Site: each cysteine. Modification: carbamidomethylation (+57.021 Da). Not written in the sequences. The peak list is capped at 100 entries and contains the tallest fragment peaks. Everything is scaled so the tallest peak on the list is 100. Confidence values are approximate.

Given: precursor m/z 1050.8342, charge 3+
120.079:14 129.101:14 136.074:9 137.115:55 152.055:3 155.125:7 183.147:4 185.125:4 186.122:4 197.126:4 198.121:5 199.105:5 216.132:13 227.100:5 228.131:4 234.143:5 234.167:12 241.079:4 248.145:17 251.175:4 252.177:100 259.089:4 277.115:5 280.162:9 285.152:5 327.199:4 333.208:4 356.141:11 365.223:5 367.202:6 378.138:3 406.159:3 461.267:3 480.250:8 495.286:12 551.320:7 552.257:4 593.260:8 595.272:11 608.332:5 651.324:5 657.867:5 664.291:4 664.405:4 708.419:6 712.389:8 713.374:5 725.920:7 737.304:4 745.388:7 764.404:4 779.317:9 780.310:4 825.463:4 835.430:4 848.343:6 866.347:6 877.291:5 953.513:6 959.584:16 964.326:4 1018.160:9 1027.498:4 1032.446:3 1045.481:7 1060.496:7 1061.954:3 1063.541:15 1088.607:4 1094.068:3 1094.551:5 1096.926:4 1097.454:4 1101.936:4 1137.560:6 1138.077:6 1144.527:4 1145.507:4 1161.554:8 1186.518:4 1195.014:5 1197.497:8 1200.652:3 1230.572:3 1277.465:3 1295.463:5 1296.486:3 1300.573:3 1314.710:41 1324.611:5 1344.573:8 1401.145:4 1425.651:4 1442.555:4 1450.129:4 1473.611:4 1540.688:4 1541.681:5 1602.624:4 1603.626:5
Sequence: K[Label:13C(6)15N(2)]LDDDS[Phospho]DSPSFFEEK[Label:13C(6)15N(2)]PEEPVVLALDPK[Label:13C(6)15N(2)]
Match confidence: 80%
Alternatives: K[Label:13C(6)15N(2)]LDDDSDS[Phospho]PSFFEEK[Label:13C(6)15N(2)]PEEPVVLALDPK[Label:13C(6)15N(2)], probability 15%
The fragments leave the site open.
Organism: Homo sapiens
Observed mass: 3149.481 Da
Fragment annotation for the leading candidate: 120.079 = F immonium | 137.115 = y1-H2O | 155.125 = y1 | 185.125 = internal-LA | 197.126 = internal-PV | 199.105 = internal-PE-CO | 227.100 = internal-PE | 234.167 = y2-H2O | 241.079 = internal-EE-H2O | 252.177 = y2 | 259.089 = internal-EE | 277.115 = internal-FE | 356.141 = internal-PEE | 365.223 = b3 | 367.202 = y3 | 406.159 = internal-FEE | 480.250 = b4 | 551.320 = y5 | 552.257 = internal-PEEPV | 595.272 = b5 | 651.324 = internal-PEEPVV | 657.867 = y12^2 | 664.291 = b6-H3PO4 | 664.405 = y6 | 725.920 = y13^2 | 737.304 = b13-H3PO4^2 | 779.317 = b7-H3PO4 | 780.310 = b7-H3PO4 13C | 866.347 = b8-H3PO4 | 877.291 = b7 | 959.584 = y9 | 964.326 = b8 | 1018.160 = prec-H3PO4^3 | 1088.607 = y10 | 1094.068 = y19^2 | 1137.560 = y20^2 | 1138.077 = y20^2 13C | 1145.507 = b20-H3PO4^2 | 1197.497 = b11-H3PO4 | 1200.652 = y11-NH3 | 1277.465 = b11-H2O | 1295.463 = b11 | 1296.486 = b11 13C | 1300.573 = b22^2 | 1314.710 = y12 | 1344.573 = b12-H3PO4 | 1401.145 = b25-H3PO4^2 | 1442.555 = b12 | 1450.129 = b25^2 | 1473.611 = b13-H3PO4 | 1602.624 = b14-H3PO4 | 1603.626 = b14-H3PO4 13C

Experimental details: This sample is of Homo sapiens origin. Mass spectrometer: Orbitrap Fusion.